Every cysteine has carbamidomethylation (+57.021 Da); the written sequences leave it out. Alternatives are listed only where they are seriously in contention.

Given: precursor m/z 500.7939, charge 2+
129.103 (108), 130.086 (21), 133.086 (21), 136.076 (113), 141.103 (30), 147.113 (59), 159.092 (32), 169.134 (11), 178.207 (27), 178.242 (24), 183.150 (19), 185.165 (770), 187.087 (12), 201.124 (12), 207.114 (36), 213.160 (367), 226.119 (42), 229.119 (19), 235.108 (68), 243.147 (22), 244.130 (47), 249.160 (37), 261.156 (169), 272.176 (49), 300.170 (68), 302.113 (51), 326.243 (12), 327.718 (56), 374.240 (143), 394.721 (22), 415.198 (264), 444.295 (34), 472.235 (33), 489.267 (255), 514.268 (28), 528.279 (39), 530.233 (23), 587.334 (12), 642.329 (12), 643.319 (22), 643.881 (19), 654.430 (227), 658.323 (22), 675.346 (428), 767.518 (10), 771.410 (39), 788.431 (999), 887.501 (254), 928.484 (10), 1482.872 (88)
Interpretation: IVLWDLNK
How sure: 99%
PTMs: none | Molecular formula: C48H77N11O12 | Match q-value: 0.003 | From protein: Lysosomal-trafficking regulator (LOC113497450, A0A7E5VWT8) | Protein positions: 3409-3416 | Organism: Trichoplusia ni | Neutral mass: 999.573 Da
Explained peaks:
129.103 y1-18
130.086 y1-17
147.113 y1
159.092 imm(W)
185.165 a2
201.124 DL-28 internal
213.160 b2
229.119 DL internal
243.147 y2-18
244.130 y2-17
261.156 y2
272.176 LW-28 internal
300.170 LW internal
302.113 WD internal
326.243 b3
374.240 y3
394.721 y6^2+
415.198 LWD internal
489.267 y4
514.268 VLWD internal
528.279 LWDL internal
658.323 y5-17
675.346 y5
771.410 y6-17
788.431 y6
887.501 y7

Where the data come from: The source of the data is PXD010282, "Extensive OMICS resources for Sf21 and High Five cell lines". Organisms in this study: Spodoptera frugiperda and Trichoplusia ni. Recorded for this sample: strain: High Five; material: cells; extract: tryptic peptides, high pH reversed-phase prefractionated; method: MaxQuant Andromeda peak list, HCD FTMS. Digestion protease: trypsin. Fragment peaks have been charge-reduced to 1+ wherever their charge could be determined.